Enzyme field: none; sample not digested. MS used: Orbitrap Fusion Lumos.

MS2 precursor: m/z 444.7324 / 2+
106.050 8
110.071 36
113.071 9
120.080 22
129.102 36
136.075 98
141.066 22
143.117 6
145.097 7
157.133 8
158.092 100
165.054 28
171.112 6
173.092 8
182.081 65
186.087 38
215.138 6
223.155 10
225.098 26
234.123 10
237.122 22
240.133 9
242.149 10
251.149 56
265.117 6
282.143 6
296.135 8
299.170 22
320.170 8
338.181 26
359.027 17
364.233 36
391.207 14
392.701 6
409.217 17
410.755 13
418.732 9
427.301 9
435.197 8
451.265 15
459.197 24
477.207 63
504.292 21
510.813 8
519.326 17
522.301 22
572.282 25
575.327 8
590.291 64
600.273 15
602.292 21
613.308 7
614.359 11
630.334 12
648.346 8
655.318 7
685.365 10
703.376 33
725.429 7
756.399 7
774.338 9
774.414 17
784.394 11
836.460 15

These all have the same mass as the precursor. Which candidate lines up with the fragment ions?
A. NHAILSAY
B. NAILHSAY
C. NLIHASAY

B: NAILHSAY. Series b and y, matched ions: 2 for A, 7 for B and 2 for C.

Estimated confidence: near certain
Labelled peaks: 182.081 y1 | 477.207 y4 | 590.291 y5 | 703.376 y6 | 774.414 y7 | 186.087 b2 | 299.170 b3 | 459.197 y4-H2O | 572.282 y5-H2O | 685.365 y6-H2O | 756.399 y7-H2O | 282.143 b3-NH3 | 158.092 a2 | 223.155 internal LH-CO | 225.098 internal HS | 251.149 internal LH | 296.135 internal HSA | 320.170 internal LHS-H2O | 338.181 internal LHS | 364.233 internal ILH | 409.217 internal LHSA | 451.265 internal ILHS | 110.071 immonium H | 136.075 immonium Y